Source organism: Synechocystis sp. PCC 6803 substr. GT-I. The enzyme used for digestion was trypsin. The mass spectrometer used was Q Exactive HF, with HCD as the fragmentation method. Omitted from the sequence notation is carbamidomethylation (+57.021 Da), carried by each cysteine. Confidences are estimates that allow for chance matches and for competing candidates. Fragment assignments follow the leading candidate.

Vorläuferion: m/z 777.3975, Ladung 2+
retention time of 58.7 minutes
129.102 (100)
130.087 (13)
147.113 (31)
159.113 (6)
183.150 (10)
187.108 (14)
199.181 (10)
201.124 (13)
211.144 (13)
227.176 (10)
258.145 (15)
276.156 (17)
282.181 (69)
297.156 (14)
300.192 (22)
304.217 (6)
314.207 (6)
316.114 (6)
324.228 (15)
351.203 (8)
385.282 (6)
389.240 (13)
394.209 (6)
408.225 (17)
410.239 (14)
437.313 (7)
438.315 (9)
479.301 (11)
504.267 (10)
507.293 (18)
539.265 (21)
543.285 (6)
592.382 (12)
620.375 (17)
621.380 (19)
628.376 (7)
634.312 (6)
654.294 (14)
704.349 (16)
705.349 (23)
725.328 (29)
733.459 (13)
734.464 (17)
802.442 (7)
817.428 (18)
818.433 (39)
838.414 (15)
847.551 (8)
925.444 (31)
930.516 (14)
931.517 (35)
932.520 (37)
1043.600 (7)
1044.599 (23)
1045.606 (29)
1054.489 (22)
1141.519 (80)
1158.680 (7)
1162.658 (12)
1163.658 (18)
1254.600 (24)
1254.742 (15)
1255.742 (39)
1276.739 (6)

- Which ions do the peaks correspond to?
  147.113 (y1); 351.203 (y3); 408.225 (y4); 539.265 (y5); 654.294 (y6); 725.328 (y7); 838.414 (y8); 925.444 (y9); 1054.489 (y10); 1141.519 (y11); 1254.600 (y12); 187.108 (b2); 300.192 (b3); 129.102 (y1-H2O); 130.087 (y1-NH3); 282.181 (b3-H2O); 159.113 (a2); 314.207 (int(SLL))

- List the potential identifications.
  VSLLSESLADMGGFK (very strong)

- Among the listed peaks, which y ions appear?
  y1, y3, y4, y5, y6, y7, y8, y9, y10, y11 and y12.